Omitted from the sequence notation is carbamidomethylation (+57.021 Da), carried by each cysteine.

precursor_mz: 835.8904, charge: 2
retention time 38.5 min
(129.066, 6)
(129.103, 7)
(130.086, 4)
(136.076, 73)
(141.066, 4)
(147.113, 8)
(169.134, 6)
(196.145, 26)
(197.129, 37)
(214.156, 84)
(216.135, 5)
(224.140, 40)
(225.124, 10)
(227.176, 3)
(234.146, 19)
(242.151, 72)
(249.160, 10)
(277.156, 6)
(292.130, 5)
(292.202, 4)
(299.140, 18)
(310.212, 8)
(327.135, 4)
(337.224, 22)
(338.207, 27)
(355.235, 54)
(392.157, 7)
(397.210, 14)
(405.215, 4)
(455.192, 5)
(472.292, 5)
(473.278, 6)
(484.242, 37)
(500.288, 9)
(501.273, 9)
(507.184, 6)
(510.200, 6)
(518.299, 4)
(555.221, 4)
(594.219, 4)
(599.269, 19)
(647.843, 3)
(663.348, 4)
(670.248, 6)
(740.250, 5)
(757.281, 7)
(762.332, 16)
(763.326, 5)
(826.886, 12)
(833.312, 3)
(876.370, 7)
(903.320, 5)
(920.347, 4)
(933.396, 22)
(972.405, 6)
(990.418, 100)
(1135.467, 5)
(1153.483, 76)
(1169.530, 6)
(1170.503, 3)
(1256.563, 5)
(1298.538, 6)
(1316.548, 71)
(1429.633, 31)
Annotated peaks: 147.113 -> y1; 234.146 -> y2; 397.210 -> y3; 484.242 -> y4; 599.269 -> y5; 762.332 -> y6; 876.370 -> y7; 933.396 -> y8; 990.418 -> y9; 1153.483 -> y10; 1316.548 -> y11; 1429.633 -> y12; 242.151 -> b2; 355.235 -> b3; 518.299 -> b4; 129.103 -> y1-18; 130.086 -> y1-17; 216.135 -> y2-18; 972.405 -> y9-18; 1135.467 -> y10-18; 1298.538 -> y11-18; 224.140 -> b2-18; 225.124 -> b2-17; 337.224 -> b3-18; 338.207 -> b3-17; 500.288 -> b4-18; 501.273 -> b4-17; 663.348 -> b5-18; 1169.530 -> b10-18; 1170.503 -> b10-17; 1256.563 -> b11-18; 214.156 -> a2; 826.886 -> precursor-18^2; 227.176 -> internal LI; 249.160 -> internal IY-28; 277.156 -> internal IY; 299.140 -> internal YY-28; 327.135 -> internal YY; 392.157 -> internal YGGN; 136.076 -> imm. Y
Candidate sequences:
1) QLIYYGGNYDSYSK (confident, 99%)
PTMs: none
Chemical formula: C77H107N17O25
Matched intensity: 84%
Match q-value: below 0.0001
Species: Gibberella zeae
Observed mass: 1669.766 Da

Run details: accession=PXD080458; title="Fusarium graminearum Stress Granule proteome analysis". Biological source: Fusarium graminearum. Experimental condition: extract: stress granule-enriched fraction. Digestion of the proteins employed trypsin. The mass spectrometer used for acquisition was Q Exactive.